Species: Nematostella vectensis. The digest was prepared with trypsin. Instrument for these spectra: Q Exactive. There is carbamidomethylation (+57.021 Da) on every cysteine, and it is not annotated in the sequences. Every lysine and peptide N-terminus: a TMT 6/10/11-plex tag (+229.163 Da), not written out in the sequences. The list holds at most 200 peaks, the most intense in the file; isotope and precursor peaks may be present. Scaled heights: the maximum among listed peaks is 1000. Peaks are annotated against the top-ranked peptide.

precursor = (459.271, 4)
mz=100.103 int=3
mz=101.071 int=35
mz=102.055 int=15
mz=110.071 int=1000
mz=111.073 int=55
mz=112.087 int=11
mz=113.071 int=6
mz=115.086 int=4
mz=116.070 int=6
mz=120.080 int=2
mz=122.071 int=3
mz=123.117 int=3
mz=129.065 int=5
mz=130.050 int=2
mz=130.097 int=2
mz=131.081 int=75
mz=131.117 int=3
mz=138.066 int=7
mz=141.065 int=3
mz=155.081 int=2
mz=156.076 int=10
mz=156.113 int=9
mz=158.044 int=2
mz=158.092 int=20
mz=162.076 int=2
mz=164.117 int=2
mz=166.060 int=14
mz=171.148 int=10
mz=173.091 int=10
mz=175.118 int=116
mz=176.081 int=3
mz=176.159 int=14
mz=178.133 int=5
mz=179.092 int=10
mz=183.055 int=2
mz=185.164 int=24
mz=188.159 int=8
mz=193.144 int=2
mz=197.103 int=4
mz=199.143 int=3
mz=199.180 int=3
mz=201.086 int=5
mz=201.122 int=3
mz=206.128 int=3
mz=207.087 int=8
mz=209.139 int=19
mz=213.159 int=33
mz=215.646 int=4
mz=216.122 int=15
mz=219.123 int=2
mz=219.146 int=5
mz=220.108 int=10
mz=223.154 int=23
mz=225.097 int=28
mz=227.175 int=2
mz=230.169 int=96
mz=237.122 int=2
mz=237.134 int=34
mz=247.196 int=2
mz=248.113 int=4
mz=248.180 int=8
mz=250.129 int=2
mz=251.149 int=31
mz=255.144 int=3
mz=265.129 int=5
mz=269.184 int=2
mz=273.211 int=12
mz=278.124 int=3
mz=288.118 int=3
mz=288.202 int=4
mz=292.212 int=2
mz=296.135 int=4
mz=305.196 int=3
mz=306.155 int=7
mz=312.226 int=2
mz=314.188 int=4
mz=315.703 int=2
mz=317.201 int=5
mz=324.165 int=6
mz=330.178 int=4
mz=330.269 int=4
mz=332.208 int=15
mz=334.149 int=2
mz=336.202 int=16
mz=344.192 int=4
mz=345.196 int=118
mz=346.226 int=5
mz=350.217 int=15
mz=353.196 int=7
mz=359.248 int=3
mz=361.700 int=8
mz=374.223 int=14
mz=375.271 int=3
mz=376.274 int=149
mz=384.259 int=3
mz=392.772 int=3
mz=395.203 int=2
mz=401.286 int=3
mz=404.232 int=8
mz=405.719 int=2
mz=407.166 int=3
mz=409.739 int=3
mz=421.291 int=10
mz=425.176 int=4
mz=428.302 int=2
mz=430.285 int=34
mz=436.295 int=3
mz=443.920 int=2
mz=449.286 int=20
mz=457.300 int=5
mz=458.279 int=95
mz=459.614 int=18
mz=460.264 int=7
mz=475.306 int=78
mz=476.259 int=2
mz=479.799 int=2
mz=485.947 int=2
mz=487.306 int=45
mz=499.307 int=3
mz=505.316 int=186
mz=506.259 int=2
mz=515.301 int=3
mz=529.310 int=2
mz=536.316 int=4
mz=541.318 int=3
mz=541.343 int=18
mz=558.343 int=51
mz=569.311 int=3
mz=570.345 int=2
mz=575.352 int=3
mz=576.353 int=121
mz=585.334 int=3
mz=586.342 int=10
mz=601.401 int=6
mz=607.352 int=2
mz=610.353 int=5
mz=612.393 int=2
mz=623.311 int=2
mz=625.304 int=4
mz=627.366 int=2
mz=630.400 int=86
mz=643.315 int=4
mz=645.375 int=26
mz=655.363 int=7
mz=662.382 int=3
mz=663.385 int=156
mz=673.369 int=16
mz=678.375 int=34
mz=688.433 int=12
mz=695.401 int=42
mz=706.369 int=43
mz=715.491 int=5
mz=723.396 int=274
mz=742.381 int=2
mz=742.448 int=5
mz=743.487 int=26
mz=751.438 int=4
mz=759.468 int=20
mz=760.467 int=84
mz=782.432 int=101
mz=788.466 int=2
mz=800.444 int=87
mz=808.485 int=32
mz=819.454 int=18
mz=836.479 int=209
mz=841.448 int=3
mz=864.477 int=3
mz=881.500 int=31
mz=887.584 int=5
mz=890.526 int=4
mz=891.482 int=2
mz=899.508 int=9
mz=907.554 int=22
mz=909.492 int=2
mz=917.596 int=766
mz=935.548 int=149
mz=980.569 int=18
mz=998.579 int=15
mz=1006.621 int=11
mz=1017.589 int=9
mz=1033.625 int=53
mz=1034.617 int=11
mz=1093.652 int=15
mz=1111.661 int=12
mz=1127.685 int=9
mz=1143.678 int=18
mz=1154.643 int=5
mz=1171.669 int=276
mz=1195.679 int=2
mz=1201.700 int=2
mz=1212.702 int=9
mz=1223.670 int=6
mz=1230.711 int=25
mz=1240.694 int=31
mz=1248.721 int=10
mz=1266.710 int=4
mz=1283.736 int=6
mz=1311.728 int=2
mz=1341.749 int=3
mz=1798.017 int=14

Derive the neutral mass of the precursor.
1833.055 Da; that is (m/z − 1.00728) times 4.

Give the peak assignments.
376.274 [y1] | 505.316 [y2] | 576.353 [y3] | 663.385 [y4] | 800.444 [y5] | 899.508 [y6] | 998.579 [y7] | 1111.661 [y8] | 1248.721 [y9] | 345.196 [b1] | 586.342 [b3] | 723.396 [b4] | 836.479 [b5] | 935.548 [b6] | 1171.669 [b8] | 443.920 [b10^3] | 359.248 [y1-17] | 487.306 [y2-18] | 645.375 [y4-18] | 782.432 [y5-18] | 881.500 [y6-18] | 980.569 [y7-18] | 1093.652 [y8-18] | 1230.711 [y9-18] | 569.311 [b3-17] | 706.369 [b4-17] | 353.196 [b4-18^2] | 819.454 [b5-17] | 409.739 [b5-18^2] | 1017.589 [b7-17] | 1154.643 [b8-17] | 1240.694 [b9-18] | 1311.728 [b10-18] | 317.201 [a1] | 430.285 [a2] | 558.343 [a3] | 695.401 [a4] | 808.485 [a5] | 907.554 [a6] | 1143.678 [a8] | 171.148 [VV-28 internal] | 173.091 [AE-28 internal] | 185.164 [LV-28 internal] | 197.103 [HS-28 internal] | 199.143 [VV internal] | 201.086 [AE internal] | 207.087 [HS-18 internal] | 209.139 [VH-28 internal] | 213.159 [LV internal] | 223.154 [HL-28 internal] | 225.097 [HS internal] | 237.134 [VH internal] | 251.149 [HL internal] | 278.124 [HSA-18 internal] | 288.118 [SAE internal] | 296.135 [HSA internal] | 306.155 [VHS-18 internal] | 312.226 [LVV internal] | 324.165 [VHS internal] | 336.202 [VVH internal] | 350.217 [HLV internal] | 395.203 [VHSA internal] | 425.176 [HSAE internal] | 449.286 [HLVV internal] | 101.071 [immonium Q] | 102.055 [immonium E] | 110.071 [immonium H] | 230.169 [whole tag] | 111.073 [immonium H M+1]

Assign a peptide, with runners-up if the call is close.
DLQHLVVHSAEK (prob. 0.99)

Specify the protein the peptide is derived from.
SPC3 (NEMVEDRAFT_v1g129977, A7SSI6), residues 395 to 406.